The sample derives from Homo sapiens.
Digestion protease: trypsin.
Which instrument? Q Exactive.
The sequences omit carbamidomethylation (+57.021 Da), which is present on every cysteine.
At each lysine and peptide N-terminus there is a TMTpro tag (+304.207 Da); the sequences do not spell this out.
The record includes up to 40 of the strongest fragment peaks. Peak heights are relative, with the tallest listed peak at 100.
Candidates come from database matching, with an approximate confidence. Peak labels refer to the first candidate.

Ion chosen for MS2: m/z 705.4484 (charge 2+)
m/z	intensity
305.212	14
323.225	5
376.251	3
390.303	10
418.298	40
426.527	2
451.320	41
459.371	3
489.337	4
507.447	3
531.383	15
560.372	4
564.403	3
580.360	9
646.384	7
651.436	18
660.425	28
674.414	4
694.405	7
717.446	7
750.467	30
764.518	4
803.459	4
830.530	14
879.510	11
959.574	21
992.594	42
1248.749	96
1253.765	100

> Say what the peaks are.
{"451.320": "y_1", "580.360": "y_2", "750.467": "y_4", "879.510": "y_5", "992.594": "y_6", "418.298": "b_1", "531.383": "b_2", "660.425": "b_3", "717.446": "b_4", "830.530": "b_5", "959.574": "b_6", "390.303": "a_1", "305.212": "intact tag"}

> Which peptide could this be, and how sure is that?
1. ILEGLEK | confident